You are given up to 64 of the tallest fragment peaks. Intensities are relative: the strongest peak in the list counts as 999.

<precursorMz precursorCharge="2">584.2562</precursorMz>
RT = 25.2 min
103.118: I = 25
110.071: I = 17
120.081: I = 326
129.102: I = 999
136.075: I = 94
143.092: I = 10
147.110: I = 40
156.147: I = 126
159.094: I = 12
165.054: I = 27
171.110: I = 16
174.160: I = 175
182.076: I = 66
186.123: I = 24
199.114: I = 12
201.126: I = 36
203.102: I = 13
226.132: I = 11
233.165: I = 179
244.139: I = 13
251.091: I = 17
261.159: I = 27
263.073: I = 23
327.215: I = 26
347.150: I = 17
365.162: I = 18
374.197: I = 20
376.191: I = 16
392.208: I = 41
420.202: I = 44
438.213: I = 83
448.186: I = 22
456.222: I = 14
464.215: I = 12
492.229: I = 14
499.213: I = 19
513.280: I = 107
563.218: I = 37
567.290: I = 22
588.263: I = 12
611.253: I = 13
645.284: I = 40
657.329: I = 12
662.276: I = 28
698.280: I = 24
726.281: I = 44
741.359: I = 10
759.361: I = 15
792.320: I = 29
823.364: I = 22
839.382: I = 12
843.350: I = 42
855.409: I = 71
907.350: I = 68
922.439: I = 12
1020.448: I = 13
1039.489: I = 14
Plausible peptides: {"FLDM[Oxidation]GKDYY": 0.95}
Mods: oxidation on M4
Elemental formula: C54H74N10O17S
Theoretical neutral mass: 1166.4954 Da
Backbone bonds with an ion: 5 of 8
Cleavage: one end was not made by the enzyme
Explained peaks:
103.118: I = 25 <none>
110.071: I = 17 <none>
120.081: I = 326 <imm. F>
129.102: I = 999 <none>
136.075: I = 94 <imm. Y>
143.092: I = 10 <none>
147.110: I = 40 <none>
156.147: I = 126 <none>
159.094: I = 12 <none>
165.054: I = 27 <none>
171.110: I = 16 <none>
174.160: I = 175 <none>
182.076: I = 66 <none>
186.123: I = 24 <none>
199.114: I = 12 <none>
201.126: I = 36 <none>
203.102: I = 13 <none>
226.132: I = 11 <none>
233.165: I = 179 <a2>
244.139: I = 13 <none>
251.091: I = 17 <none>
261.159: I = 27 <b2>
263.073: I = 23 <none>
327.215: I = 26 <none>
347.150: I = 17 <none>
365.162: I = 18 <none>
374.197: I = 20 <none>
376.191: I = 16 <b3>
392.208: I = 41 <none>
420.202: I = 44 <none>
438.213: I = 83 <none>
448.186: I = 22 <int DM[Oxidation]GK>
456.222: I = 14 <none>
464.215: I = 12 <int GKDY>
492.229: I = 14 <none>
499.213: I = 19 <none>
513.280: I = 107 <none>
563.218: I = 37 <none>
567.290: I = 22 <none>
588.263: I = 12 <y4>
611.253: I = 13 <none>
645.284: I = 40 <y5>
657.329: I = 12 <none>
662.276: I = 28 <none>
698.280: I = 24 <none>
726.281: I = 44 <none>
741.359: I = 10 <none>
759.361: I = 15 <b7-CH4SO>
792.320: I = 29 <y6>
823.364: I = 22 <b7>
839.382: I = 12 <none>
843.350: I = 42 <y7-CH4SO>
855.409: I = 71 <none>
907.350: I = 68 <y7>
922.439: I = 12 <none>
1020.448: I = 13 <none>
1039.489: I = 14 <none>

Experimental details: The enzyme used for digestion was trypsin.